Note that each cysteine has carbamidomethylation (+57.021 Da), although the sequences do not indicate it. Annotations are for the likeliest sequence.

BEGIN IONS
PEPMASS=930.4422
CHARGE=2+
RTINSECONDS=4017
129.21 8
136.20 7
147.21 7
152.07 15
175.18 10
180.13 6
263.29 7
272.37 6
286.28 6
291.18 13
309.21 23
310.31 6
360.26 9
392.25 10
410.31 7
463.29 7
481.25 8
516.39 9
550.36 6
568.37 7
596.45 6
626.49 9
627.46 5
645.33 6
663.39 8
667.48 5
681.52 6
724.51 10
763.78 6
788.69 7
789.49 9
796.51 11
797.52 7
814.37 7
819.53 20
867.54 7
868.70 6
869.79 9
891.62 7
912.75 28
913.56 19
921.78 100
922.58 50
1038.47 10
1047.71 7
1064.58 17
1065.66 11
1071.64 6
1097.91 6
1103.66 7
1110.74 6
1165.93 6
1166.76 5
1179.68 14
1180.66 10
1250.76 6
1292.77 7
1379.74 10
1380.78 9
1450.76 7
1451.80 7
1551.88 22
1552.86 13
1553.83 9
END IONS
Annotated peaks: 175.18 -> y1, 360.26 -> y3, 516.39 -> y5, 789.49 -> y7, 1064.58 -> y9, 1179.68 -> y10, 1292.77 -> y11, 1379.74 -> y12, 1450.76 -> y13, 1551.88 -> y14, 180.13 -> b1, 309.21 -> b2, 410.31 -> b3, 481.25 -> b4, 568.37 -> b5, 796.51 -> b7, 1071.64 -> b9, 1047.71 -> y9-NH3, 291.18 -> b2-H2O, 392.25 -> b3-H2O, 463.29 -> b4-H2O, 550.36 -> b5-H2O, 663.39 -> b6-H2O, 152.07 -> a1, 921.78 -> precursor-H2O++, 797.52 -> b7 isotope, 1065.66 -> y9 isotope, 1180.66 -> y10 isotope, 1380.78 -> y12 isotope, 1451.80 -> y13 isotope, 1552.86 -> y14 isotope
Peptide matches:
1) [Acetyl]-HETASIDQFSWGVANR (prob. 0.85)
Mods: acetylation on the N-terminus
Calculated monoisotopic mass: 1858.8598 Da
Error: +5.4 ppm
Matched intensity: 56%
Backbone bonds with an ion: 11 of 15
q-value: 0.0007
Neutral mass: 1858.870 Da

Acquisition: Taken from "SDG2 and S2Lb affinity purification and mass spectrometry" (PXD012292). This one is from Arabidopsis thaliana. Proteins were subjected to digestion with trypsin. Mass spectrometer used: Orbitrap Fusion. Fragment tolerance: 0.5 m/z.